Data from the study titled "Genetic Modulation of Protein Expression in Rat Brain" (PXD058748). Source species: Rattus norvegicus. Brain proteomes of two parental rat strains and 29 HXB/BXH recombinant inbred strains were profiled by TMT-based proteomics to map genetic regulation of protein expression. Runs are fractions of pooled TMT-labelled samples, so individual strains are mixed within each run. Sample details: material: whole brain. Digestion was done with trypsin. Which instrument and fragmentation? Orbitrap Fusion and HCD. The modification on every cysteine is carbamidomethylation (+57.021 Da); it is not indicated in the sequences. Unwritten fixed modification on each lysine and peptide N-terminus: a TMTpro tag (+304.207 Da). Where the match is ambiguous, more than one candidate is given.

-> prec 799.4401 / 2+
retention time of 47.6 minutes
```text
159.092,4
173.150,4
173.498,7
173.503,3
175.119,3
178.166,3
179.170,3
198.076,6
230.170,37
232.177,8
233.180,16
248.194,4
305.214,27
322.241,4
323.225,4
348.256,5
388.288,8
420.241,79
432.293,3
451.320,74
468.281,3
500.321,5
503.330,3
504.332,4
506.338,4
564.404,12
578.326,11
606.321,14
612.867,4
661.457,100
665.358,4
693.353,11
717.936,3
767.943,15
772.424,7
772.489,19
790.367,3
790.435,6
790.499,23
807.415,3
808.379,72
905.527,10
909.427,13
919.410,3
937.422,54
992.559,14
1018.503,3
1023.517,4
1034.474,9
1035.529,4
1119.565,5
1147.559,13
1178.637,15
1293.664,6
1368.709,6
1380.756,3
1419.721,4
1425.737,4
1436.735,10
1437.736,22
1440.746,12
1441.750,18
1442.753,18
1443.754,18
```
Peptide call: DWSDEPIK (prob. 50%); DWSDEPLK (prob. 50%)
Mass alone cannot separate the I and L versions.
Ions assigned under the best match:
```text
159.092,4 (imm W)
173.150,4 (?)
173.498,7 (?)
173.503,3 (?)
175.119,3 (?)
178.166,3 (?)
179.170,3 (?)
198.076,6 (?)
230.170,37 (?)
232.177,8 (?)
233.180,16 (?)
248.194,4 (?)
305.214,27 (intact tag)
322.241,4 (?)
323.225,4 (?)
348.256,5 (?)
388.288,8 (?)
420.241,79 (b1)
432.293,3 (?)
451.320,74 (y1)
468.281,3 (?)
500.321,5 (?)
503.330,3 (?)
504.332,4 (?)
506.338,4 (?)
564.404,12 (y2)
578.326,11 (a2)
606.321,14 (b2)
612.867,4 (?)
661.457,100 (y3)
665.358,4 (a3)
693.353,11 (b3)
717.936,3 (?)
767.943,15 (?)
772.424,7 (?)
772.489,19 (y4-H2O)
790.367,3 (b4-H2O)
790.435,6 (precursor-H2O 2+)
790.499,23 (y4)
807.415,3 (?)
808.379,72 (b4)
905.527,10 (y5)
909.427,13 (a5)
919.410,3 (b5-H2O)
937.422,54 (b5)
992.559,14 (y6)
1018.503,3 (?)
1023.517,4 (?)
1034.474,9 (b6)
1035.529,4 (?)
1119.565,5 (a7)
1147.559,13 (b7)
1178.637,15 (y7)
1293.664,6 (?)
1368.709,6 (?)
1380.756,3 (?)
1419.721,4 (?)
1425.737,4 (?)
1436.735,10 (?)
1437.736,22 (?)
1440.746,12 (?)
1441.750,18 (?)
1442.753,18 (?)
1443.754,18 (?)
```